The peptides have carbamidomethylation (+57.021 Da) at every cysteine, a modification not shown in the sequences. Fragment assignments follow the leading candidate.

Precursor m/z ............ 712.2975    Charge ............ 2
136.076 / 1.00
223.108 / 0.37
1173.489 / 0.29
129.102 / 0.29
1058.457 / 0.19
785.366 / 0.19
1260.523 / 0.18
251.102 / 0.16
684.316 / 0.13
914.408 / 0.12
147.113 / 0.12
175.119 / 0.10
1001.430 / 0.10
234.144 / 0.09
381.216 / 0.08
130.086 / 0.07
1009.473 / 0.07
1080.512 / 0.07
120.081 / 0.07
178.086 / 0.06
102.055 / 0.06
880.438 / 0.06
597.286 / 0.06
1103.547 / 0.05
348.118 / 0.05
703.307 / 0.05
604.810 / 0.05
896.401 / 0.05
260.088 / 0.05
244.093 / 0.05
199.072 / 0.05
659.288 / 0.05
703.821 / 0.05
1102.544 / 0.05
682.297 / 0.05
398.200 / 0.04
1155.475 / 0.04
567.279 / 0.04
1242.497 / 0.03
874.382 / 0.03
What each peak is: 136.08 (Y immonium) | 223.11 (a2) | 1173.49 (y11) | 129.10 (y1-H2O) | 1058.46 (y10) | 785.37 (y7) | 1260.52 (y12) | 251.10 (b2) | 684.32 (y6) | 914.41 (y8) | 147.11 (y1) | 1001.43 (y9) | 234.14 (y2) | 381.22 (y3) | 130.09 (y1-NH3) | 120.08 (F immonium) | 102.06 (E immonium) | 597.29 (y5) | 348.12 (b3-H2O) | 896.40 (y8-H2O) | 260.09 (int. SDG) | 1155.48 (y11-H2O) | 1242.50 (y12-H2O)
Possible identities: {"YSDGSETSSEFSK": "confident"}
PTMs: none
Theoretical neutral mass: 1422.5787 Da
Mass error: +1.2 ppm
Intensity explained: 80%
Protein: Oxysterol-binding protein-related protein 3 (OSBPL3, Q9H4L5)
Measured neutral mass: 1422.580 Da
Order not fixed by the main ion series: S9-E10

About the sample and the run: Sample origin: Homo sapiens. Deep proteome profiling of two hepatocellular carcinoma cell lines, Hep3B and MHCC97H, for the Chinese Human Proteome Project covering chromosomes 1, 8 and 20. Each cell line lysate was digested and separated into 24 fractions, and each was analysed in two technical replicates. Sample details: run type: fraction series; strain: Hep3B; material: cells; health: hepatocellular carcinoma; method: Q Exactive, data-dependent LC-MS/MS; fraction: fraction 14. For these spectra the fragmentation method was HCD.